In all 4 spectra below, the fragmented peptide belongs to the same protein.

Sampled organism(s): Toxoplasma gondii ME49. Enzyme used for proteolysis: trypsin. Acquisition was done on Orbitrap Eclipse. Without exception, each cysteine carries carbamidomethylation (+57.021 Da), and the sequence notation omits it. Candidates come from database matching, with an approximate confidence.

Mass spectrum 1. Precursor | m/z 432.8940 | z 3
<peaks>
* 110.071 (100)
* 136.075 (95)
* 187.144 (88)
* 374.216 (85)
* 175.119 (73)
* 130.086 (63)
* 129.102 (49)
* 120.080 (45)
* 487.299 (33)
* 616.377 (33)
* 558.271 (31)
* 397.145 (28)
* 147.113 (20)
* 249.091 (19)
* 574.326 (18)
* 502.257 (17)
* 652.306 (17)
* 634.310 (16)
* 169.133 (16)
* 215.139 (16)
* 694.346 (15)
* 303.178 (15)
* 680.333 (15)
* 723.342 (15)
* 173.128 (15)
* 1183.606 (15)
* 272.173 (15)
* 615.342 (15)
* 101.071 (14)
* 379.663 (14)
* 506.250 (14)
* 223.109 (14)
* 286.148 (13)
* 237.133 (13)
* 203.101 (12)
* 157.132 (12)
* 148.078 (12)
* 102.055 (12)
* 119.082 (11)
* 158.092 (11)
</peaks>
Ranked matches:
* DGTHLQASLAQR [high]
Annotated peaks:
<peaks>
* 110.071 (100) [immonium H]
* 136.075 (95) [?]
* 187.144 (88) [?]
* 374.216 (85) [y3]
* 175.119 (73) [y1]
* 130.086 (63) [?]
* 129.102 (49) [?]
* 120.080 (45) [?]
* 487.299 (33) [y4]
* 616.377 (33) [?]
* 558.271 (31) [?]
* 397.145 (28) [?]
* 147.113 (20) [?]
* 249.091 (19) [?]
* 574.326 (18) [y5]
* 502.257 (17) [?]
* 652.306 (17) [b6]
* 634.310 (16) [?]
* 169.133 (16) [?]
* 215.139 (16) [?]
* 694.346 (15) [?]
* 303.178 (15) [y2]
* 680.333 (15) [?]
* 723.342 (15) [b7]
* 173.128 (15) [?]
* 1183.606 (15) [?]
* 272.173 (15) [?]
* 615.342 (15) [?]
* 101.071 (14) [immonium Q]
* 379.663 (14) [?]
* 506.250 (14) [?]
* 223.109 (14) [?]
* 286.148 (13) [y2-17]
* 237.133 (13) [?]
* 203.101 (12) [?]
* 157.132 (12) [?]
* 148.078 (12) [?]
* 102.055 (12) [?]
* 119.082 (11) [?]
* 158.092 (11) [y1-17]
</peaks>

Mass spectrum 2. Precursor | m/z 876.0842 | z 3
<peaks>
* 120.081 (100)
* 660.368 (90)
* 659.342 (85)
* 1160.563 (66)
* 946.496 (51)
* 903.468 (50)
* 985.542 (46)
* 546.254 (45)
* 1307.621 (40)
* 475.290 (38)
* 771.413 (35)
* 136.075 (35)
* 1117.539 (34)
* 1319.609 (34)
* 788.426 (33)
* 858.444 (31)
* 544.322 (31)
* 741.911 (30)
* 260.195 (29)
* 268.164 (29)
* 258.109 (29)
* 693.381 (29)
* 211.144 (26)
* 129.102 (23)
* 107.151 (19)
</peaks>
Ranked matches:
* LPVAYDPFQEFSDGNASQGGASQLK [high]
Annotated peaks:
<peaks>
* 120.081 (100) [immonium F]
* 660.368 (90) [y7]
* 659.342 (85) [b6]
* 1160.563 (66) [b10]
* 946.496 (51) [y10]
* 903.468 (50) [b8]
* 985.542 (46) [?]
* 546.254 (45) [PVAYD internal]
* 1307.621 (40) [b11]
* 475.290 (38) [y4]
* 771.413 (35) [y8-17]
* 136.075 (35) [immonium Y]
* 1117.539 (34) [y12]
* 1319.609 (34) [y14]
* 788.426 (33) [y8]
* 858.444 (31) [y9-17]
* 544.322 (31) [b5]
* 741.911 (30) [?]
* 260.195 (29) [y2]
* 268.164 (29) [PVA internal]
* 258.109 (29) [QE internal]
* 693.381 (29) [?]
* 211.144 (26) [b2]
* 129.102 (23) [y1-18]
* 107.151 (19) [?]
</peaks>

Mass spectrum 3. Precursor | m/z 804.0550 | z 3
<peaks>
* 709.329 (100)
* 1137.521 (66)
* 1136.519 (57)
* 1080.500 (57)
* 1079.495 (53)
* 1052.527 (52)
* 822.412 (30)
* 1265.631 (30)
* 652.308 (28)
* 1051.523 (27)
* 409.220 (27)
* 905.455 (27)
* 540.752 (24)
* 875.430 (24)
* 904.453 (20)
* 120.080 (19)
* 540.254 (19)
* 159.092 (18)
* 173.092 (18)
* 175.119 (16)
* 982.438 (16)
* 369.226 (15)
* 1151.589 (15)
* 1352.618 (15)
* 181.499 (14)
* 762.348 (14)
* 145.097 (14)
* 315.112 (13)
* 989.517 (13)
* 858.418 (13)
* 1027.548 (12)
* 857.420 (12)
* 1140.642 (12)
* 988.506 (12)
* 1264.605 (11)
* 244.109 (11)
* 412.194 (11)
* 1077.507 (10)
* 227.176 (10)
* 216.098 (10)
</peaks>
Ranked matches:
* TAGQAFADLLASQGPCLGGADSFR [high]
Annotated peaks:
<peaks>
* 709.329 (100) [y7]
* 1137.521 (66) [y11 isotope]
* 1136.519 (57) [y11]
* 1080.500 (57) [y10 isotope]
* 1079.495 (53) [y10]
* 1052.527 (52) [?]
* 822.412 (30) [y8]
* 1265.631 (30) [?]
* 652.308 (28) [y6]
* 1051.523 (27) [?]
* 409.220 (27) [y3]
* 905.455 (27) [?]
* 540.752 (24) [y10^2+ isotope]
* 875.430 (24) [b9]
* 904.453 (20) [?]
* 120.080 (19) [immonium F]
* 540.254 (19) [y10^2+]
* 159.092 (18) [?]
* 173.092 (18) [b2]
* 175.119 (16) [y1]
* 982.438 (16) [y9]
* 369.226 (15) [?]
* 1151.589 (15) [?]
* 1352.618 (15) [?]
* 181.499 (14) [?]
* 762.348 (14) [b8]
* 145.097 (14) [a2]
* 315.112 (13) [GPC internal]
* 989.517 (13) [b10 isotope]
* 858.418 (13) [b9-18 isotope]
* 1027.548 (12) [?]
* 857.420 (12) [b9-18]
* 1140.642 (12) [?]
* 988.506 (12) [b10]
* 1264.605 (11) [?]
* 244.109 (11) [?]
* 412.194 (11) [?]
* 1077.507 (10) [?]
* 227.176 (10) [LL internal]
* 216.098 (10) [SQ internal]
</peaks>

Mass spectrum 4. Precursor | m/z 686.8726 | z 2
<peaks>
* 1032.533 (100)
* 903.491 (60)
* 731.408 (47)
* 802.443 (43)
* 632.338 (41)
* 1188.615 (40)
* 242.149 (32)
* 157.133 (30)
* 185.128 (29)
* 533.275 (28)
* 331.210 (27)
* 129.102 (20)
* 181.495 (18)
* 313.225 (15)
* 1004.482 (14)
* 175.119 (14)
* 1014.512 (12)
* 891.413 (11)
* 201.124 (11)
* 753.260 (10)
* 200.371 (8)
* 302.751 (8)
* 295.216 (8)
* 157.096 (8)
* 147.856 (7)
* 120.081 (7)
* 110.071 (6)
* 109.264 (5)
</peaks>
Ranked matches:
* ALGVETAVVSDGVR [high]
Annotated peaks:
<peaks>
* 1032.533 (100) [y10]
* 903.491 (60) [y9]
* 731.408 (47) [y7]
* 802.443 (43) [y8]
* 632.338 (41) [y6]
* 1188.615 (40) [y12]
* 242.149 (32) [b3]
* 157.133 (30) [a2]
* 185.128 (29) [b2]
* 533.275 (28) [y5]
* 331.210 (27) [y3]
* 129.102 (20) [GV-28 internal]
* 181.495 (18) [?]
* 313.225 (15) [?]
* 1004.482 (14) [?]
* 175.119 (14) [y1]
* 1014.512 (12) [y10-18]
* 891.413 (11) [?]
* 201.124 (11) [?]
* 753.260 (10) [?]
* 200.371 (8) [?]
* 302.751 (8) [?]
* 295.216 (8) [?]
* 157.096 (8) [GV internal]
* 147.856 (7) [?]
* 120.081 (7) [?]
* 110.071 (6) [?]
* 109.264 (5) [?]
</peaks>

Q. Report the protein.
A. HECT-domain (Ubiquitin-transferase) domain-containing protein (TGME49_280660, S8GMU2).